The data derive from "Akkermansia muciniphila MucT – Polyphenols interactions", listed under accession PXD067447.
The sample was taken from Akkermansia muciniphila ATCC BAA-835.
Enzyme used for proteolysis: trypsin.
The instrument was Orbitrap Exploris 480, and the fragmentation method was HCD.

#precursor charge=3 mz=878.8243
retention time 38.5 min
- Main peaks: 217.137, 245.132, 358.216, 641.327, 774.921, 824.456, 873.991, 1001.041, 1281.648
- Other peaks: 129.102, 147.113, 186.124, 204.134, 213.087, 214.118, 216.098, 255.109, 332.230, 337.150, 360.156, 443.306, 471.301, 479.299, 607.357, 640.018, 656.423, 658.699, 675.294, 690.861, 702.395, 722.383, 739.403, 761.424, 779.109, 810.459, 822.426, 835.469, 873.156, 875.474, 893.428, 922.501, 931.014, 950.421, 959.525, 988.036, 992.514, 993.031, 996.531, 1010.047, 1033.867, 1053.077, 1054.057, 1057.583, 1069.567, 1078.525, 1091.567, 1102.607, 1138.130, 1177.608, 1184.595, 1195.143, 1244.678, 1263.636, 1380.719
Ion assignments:
147.113 → y1
779.109 → y22³⁺
996.531 → b19²⁺
1053.077 → b20²⁺
1102.607 → b21²⁺
1138.130 → b22²⁺
1195.143 → b23²⁺
1244.678 → b24²⁺
129.102 → y1-H2O
873.156 → p-NH3³⁺
Possible identities:
- AVEAPLRQLAC[+71.0371]NAGREGALIVANVK (prob. 0.30)